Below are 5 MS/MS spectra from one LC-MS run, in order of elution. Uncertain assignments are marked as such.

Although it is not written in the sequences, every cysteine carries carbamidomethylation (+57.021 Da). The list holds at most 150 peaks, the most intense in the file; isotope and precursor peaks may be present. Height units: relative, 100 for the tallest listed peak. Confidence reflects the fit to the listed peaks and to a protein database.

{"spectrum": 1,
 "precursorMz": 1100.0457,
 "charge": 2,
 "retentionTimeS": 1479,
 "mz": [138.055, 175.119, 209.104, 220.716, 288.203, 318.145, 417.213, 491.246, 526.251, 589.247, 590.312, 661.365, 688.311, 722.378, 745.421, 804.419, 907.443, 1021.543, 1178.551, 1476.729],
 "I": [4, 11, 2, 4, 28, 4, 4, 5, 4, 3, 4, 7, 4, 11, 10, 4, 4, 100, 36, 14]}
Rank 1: unassigned

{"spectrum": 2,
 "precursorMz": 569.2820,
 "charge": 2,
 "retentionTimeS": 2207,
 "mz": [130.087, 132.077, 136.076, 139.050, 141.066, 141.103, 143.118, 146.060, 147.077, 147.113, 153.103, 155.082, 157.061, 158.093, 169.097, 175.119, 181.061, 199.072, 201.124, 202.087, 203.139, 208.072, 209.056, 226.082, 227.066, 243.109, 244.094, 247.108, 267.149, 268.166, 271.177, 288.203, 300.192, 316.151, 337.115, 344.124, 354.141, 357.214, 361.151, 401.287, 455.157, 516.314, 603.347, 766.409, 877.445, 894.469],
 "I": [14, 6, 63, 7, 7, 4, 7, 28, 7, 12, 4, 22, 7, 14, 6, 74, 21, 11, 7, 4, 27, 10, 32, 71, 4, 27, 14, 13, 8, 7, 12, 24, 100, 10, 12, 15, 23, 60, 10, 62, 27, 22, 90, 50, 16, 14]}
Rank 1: ENQYSDLLR, probability 0.99
Peak identities:
y5: 603.347
y1: 175.119
b2-H2O: 226.082
Imm-Y: 136.076
y3: 401.287
y6: 766.409
int NQ: 243.109
y2: 288.203
b3-H2O: 354.141
y4: 516.314
y7-NH3: 877.445
y1-NH3: 158.093
b2: 244.094
y7: 894.469
y2-NH3: 271.177
int SDL: 316.151
b2-NH3: 227.066

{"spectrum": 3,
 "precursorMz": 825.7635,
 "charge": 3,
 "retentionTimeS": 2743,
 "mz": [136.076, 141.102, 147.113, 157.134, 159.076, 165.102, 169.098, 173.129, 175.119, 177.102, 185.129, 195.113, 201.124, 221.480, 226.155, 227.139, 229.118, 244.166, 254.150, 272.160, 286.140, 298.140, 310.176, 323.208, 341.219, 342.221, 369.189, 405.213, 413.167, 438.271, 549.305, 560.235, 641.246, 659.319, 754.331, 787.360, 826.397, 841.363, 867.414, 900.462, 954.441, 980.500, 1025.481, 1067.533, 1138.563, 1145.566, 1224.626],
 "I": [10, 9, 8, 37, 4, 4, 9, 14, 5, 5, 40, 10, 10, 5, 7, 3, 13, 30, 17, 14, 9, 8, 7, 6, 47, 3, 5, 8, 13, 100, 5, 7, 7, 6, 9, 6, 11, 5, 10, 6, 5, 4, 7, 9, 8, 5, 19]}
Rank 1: IASLTQNCHIIPAEDFVQPPPK, probability 0.90
Peak identities:
y4: 438.271
y3: 341.219
b2: 185.129
a2: 157.134
y2: 244.166
y11: 1224.626
b3-H2O: 254.150
int SL-CO: 173.129
b3: 272.160
int PAED: 413.167
int SL: 201.124
int PP: 195.113
int PA: 169.098
int PA-CO: 141.102
int PAE: 298.140
y1: 147.113
b10: 1138.563
b9: 1025.481
y2-H2O: 226.155
int PAEDF: 560.235
y3-H2O: 323.208
y5-NH3: 549.305
int AS: 159.076
y3 iso1: 342.221
y2-NH3: 227.139

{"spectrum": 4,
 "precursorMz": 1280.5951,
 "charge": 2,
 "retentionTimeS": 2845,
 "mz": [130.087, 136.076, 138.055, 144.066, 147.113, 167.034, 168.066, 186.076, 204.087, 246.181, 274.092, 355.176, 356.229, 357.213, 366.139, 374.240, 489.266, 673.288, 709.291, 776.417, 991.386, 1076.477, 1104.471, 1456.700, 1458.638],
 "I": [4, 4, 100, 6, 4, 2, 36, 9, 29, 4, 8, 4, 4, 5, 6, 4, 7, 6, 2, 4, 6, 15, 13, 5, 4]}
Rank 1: SGAGREDSACIPWAYYSTVDQVK, probability 0.90
Peak identities:
a11: 1076.477
b11: 1104.471
y4: 489.266
b7: 673.288
b10: 991.386
y3-NH3: 357.213
y12: 1456.700
b14: 1458.638
Imm-Y: 136.076
y1-NH3: 130.087
y2: 246.181
y3-H2O: 356.229
int PWA: 355.176
y3: 374.240
y7: 776.417
y1: 147.113

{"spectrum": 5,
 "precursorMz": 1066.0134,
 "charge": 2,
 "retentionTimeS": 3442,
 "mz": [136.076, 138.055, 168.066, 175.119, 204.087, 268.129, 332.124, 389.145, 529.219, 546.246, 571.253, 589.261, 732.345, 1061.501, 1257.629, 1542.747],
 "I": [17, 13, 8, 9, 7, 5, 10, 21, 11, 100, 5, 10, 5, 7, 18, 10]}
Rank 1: (pyro)-QGYGLSPSTPVSELSVPCNR, probability 0.90
Peak identities:
y4: 546.246
b4: 389.145
y11: 1257.629
Imm-Y: 136.076
y4-NH3: 529.219
y14: 1542.747
b3: 332.124
b6: 589.261
y1: 175.119
y9: 1061.501
y6: 732.345
b6-H2O: 571.253

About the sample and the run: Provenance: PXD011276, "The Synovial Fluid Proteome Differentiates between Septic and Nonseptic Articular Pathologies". Organism of origin: Equus caballus. Experimental condition: material: synovial fluid; health: osteoarthritis; extract: ProteoMiner low-abundance protein enrichment, on-bead tryptic digest. Proteins were subjected to digestion with trypsin. Instrument | Q Exactive.